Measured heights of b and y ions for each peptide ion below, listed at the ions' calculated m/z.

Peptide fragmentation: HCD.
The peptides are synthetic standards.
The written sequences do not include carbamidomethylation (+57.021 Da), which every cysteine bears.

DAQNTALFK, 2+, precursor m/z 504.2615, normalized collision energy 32
m/z: 147.113, y: 31, annotation: y1+
m/z: 187.071, y: 54, annotation: b2+
m/z: 294.181, y: 67, annotation: y2+
m/z: 315.130, y: 11, annotation: b3+
m/z: 407.265, y: 33, annotation: y3+
m/z: 411.229, y: 7, annotation: y7++
m/z: 429.173, y: 3, annotation: b4+
m/z: 478.302, y: 25, annotation: y4+
m/z: 579.350, y: 37, annotation: y5+
m/z: 693.393, y: 100, annotation: y6+
m/z: 821.452, y: 45, annotation: y7+

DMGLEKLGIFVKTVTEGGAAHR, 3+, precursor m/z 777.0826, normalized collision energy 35
m/z: 175.119, y: 55, annotation: y1+
m/z: 247.075, y: 30, annotation: b2+
m/z: 284.651, y: 1, annotation: y6++
m/z: 304.096, y: 68, annotation: b3+
m/z: 312.178, y: 5, annotation: y2+
m/z: 383.215, y: 5, annotation: y3+
m/z: 399.696, y: 4, annotation: y8++
m/z: 417.180, y: 13, annotation: b4+
m/z: 454.252, y: 4, annotation: y4+
m/z: 479.257, y: 1, annotation: b9++
m/z: 499.754, y: 1, annotation: y10++
m/z: 511.274, y: 12, annotation: y5+
m/z: 546.223, y: 11, annotation: b5+
m/z: 563.802, y: 20, annotation: y11++
m/z: 568.295, y: 62, annotation: y6+
m/z: 613.336, y: 4, annotation: y12++
m/z: 674.318, y: 4, annotation: b6+
m/z: 686.870, y: 9, annotation: y13++
m/z: 697.338, y: 38, annotation: y7+
m/z: 716.897, y: 12, annotation: b13++
m/z: 766.431, y: 1, annotation: b14++
m/z: 771.923, y: 12, annotation: y15++
m/z: 787.402, y: 12, annotation: b7+
m/z: 798.385, y: 100, annotation: y8+
m/z: 828.465, y: 11, annotation: y16++
m/z: 844.423, y: 12, annotation: b8+
m/z: 892.513, y: 12, annotation: y17++
m/z: 897.454, y: 41, annotation: y9+
m/z: 957.034, y: 13, annotation: y18++
m/z: 957.507, y: 23, annotation: b9+
m/z: 998.501, y: 62, annotation: y10+
m/z: 1013.576, y: 2, annotation: y19++
m/z: 1042.087, y: 9, annotation: y20++
m/z: 1104.576, y: 10, annotation: b10+
m/z: 1126.596, y: 21, annotation: y11+
m/z: 1203.644, y: 10, annotation: b11+
m/z: 1225.665, y: 4, annotation: y12+
m/z: 1372.733, y: 2, annotation: y13+

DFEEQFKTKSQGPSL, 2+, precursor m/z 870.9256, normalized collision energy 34
m/z: 132.102, y: 7, annotation: y1+
m/z: 219.134, y: 20, annotation: y2+
m/z: 263.103, y: 100, annotation: b2+
m/z: 316.187, y: 59, annotation: y3+
m/z: 373.208, y: 39, annotation: y4+
m/z: 392.145, y: 71, annotation: b3+
m/z: 501.267, y: 7, annotation: y5+
m/z: 521.188, y: 34, annotation: b4+
m/z: 588.299, y: 12, annotation: y6+
m/z: 649.246, y: 18, annotation: b5+
m/z: 675.357, y: 9, annotation: y12++
m/z: 716.394, y: 21, annotation: y7+
m/z: 796.315, y: 7, annotation: b6+
m/z: 813.412, y: 9, annotation: y14++
m/z: 817.441, y: 32, annotation: y8+
m/z: 945.536, y: 30, annotation: y9+
m/z: 1025.457, y: 12, annotation: b8+
m/z: 1092.605, y: 25, annotation: y10+

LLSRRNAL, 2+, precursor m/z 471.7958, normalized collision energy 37
m/z: 132.102, y: 7, annotation: y1+
m/z: 203.139, y: 2, annotation: y2+
m/z: 227.175, y: 7, annotation: b2+
m/z: 313.708, y: 8, annotation: b5++
m/z: 314.207, y: 3, annotation: b3+
m/z: 358.712, y: 5, annotation: y6++
m/z: 370.730, y: 6, annotation: b6++
m/z: 406.248, y: 6, annotation: b7++
m/z: 415.254, y: 100, annotation: y7++
m/z: 473.283, y: 4, annotation: y4+
m/z: 716.416, y: 2, annotation: y6+
m/z: 829.500, y: 1, annotation: y7+

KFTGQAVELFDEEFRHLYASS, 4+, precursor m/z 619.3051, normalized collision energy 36
m/z: 106.050, y: 30, annotation: y1+
m/z: 193.082, y: 19, annotation: y2+
m/z: 264.119, y: 3, annotation: y3+
m/z: 276.171, y: 6, annotation: b2+
m/z: 281.653, y: 17, annotation: b5++
m/z: 317.171, y: 13, annotation: b6++
m/z: 366.706, y: 3, annotation: b7++
m/z: 377.218, y: 4, annotation: b3+
m/z: 417.217, y: 2, annotation: y7++
m/z: 427.182, y: 7, annotation: y4+
m/z: 431.227, y: 3, annotation: b8++
m/z: 540.266, y: 1, annotation: y5+
m/z: 562.298, y: 38, annotation: b5+
m/z: 619.794, y: 10, annotation: y10++
m/z: 633.336, y: 100, annotation: b6+
m/z: 645.651, y: 2, annotation: b16+++
m/z: 677.325, y: 13, annotation: y6+
m/z: 683.338, y: 2, annotation: b12++
m/z: 732.404, y: 19, annotation: b7+
m/z: 750.841, y: 25, annotation: y12++
m/z: 790.390, y: 2, annotation: b20+++
m/z: 807.383, y: 18, annotation: y13++
m/z: 833.426, y: 5, annotation: y7+
m/z: 861.446, y: 16, annotation: b8+
m/z: 871.905, y: 26, annotation: y14++
m/z: 899.444, y: 2, annotation: b15++
m/z: 921.439, y: 4, annotation: y15++
m/z: 956.957, y: 2, annotation: y16++
m/z: 967.973, y: 3, annotation: b16++
m/z: 974.531, y: 2, annotation: b9+
m/z: 980.495, y: 5, annotation: y8+
m/z: 1024.515, y: 1, annotation: b17++
m/z: 1109.537, y: 3, annotation: y9+
m/z: 1238.580, y: 4, annotation: y10+
m/z: 1353.607, y: 1, annotation: y11+

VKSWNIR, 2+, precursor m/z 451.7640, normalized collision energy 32
m/z: 175.119, y: 6, annotation: y1+
m/z: 228.171, y: 5, annotation: b2+
m/z: 288.203, y: 1, annotation: y2+
m/z: 315.203, y: 1, annotation: b3+
m/z: 402.230, y: 18, annotation: y6++
m/z: 588.325, y: 12, annotation: y4+
m/z: 675.357, y: 100, annotation: y5+
m/z: 803.452, y: 8, annotation: y6+